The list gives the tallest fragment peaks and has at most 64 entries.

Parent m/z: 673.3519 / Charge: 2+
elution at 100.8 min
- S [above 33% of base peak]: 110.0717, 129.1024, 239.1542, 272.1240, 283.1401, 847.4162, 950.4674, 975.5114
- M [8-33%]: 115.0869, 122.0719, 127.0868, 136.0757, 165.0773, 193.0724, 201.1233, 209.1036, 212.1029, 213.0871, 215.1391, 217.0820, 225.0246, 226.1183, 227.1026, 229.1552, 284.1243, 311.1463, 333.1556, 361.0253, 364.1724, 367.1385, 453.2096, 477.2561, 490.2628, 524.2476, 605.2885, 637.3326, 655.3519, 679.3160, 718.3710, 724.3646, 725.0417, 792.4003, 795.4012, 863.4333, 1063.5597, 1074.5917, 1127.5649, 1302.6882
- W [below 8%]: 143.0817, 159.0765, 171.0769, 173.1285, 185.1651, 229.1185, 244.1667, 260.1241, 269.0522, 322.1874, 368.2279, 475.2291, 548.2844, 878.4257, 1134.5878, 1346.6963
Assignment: PNALSALSDLHAH - fairly confident
Modifications: none
Calculated monoisotopic mass: 1344.6786 Da
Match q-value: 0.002
Organism: Homo sapiens
Observed mass: 1344.689 Da
Peak annotations: y9 at 950.4674 | immonium H at 110.0717 | b3 at 283.1401 | b2 at 212.1029 | int SDLH at 453.2096 | y6 at 679.3160 | y2-H2O at 209.1036 | y7 at 792.4003 | y8 at 863.4333 | y3 at 364.1724 | y4 at 477.2561 | y10 at 1063.5597 | int LHA at 322.1874 | y11 at 1134.5878

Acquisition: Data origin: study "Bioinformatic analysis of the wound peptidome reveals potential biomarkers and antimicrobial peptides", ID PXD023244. Species sampled: Homo sapiens. The study characterizes the low molecular weight peptidome of human wound fluids (sterile acute drainage fluid after mastectomy, and dressing fluid from non-infected and infected facial skin graft wounds) to find biomarkers and antimicrobial peptides. The sample: material: wound fluid; method: Q Exactive HF-X, label free, data-dependent acquisition. The experiment did not involve protease digestion of the sample.